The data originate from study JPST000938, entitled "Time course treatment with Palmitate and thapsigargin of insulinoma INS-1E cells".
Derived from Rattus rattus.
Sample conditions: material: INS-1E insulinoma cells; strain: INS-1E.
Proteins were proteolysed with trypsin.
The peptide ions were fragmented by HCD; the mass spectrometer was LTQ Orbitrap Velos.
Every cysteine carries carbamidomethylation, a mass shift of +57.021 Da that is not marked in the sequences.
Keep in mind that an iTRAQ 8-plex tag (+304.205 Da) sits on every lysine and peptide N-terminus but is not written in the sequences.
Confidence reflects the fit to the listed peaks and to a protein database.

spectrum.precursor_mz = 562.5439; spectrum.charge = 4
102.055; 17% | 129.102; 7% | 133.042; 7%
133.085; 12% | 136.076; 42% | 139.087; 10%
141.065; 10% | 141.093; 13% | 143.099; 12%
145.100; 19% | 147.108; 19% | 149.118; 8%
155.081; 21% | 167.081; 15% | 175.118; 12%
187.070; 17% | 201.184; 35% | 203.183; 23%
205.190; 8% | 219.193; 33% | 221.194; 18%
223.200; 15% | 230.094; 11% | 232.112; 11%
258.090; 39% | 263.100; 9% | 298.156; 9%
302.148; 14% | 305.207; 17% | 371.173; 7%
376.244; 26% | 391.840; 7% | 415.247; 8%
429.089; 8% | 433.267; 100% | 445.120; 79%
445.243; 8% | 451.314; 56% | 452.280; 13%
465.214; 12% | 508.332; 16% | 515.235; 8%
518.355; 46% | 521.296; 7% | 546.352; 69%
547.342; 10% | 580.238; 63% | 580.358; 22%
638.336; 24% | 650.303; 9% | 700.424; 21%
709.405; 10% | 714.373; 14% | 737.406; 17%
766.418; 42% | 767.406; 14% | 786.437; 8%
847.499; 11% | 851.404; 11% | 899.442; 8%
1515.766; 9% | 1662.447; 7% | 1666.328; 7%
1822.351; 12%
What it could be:
1) AGLPGFYDPCVGEEK	confident
Calculated mass: 2246.1503 Da
Explained intensity: 47%
Cleavages seen: 9 of 14
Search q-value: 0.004
Source protein: DnaJ homolog subfamily C member 11 (Dnajc11, A6IUF7)
Precursor neutral mass: 2246.146 Da
Residues the ladder does not order: P4-G5, Y7-V11
Peak assignments: 433.27 b2; 546.35 b3; 580.24 internal PGFYD; 451.31 y1; 518.36 a3; 766.42 y4; 136.08 imm(Y); 376.24 b1; 580.36 y2; 700.42 b5; 102.06 imm(E); 305.21 intact tag; 302.15 internal PGF; 465.21 internal PGFY; 847.50 b6; 851.40 y12++; 709.41 y3; 899.44 y13-NH3++; 133.04 imm(C(cam))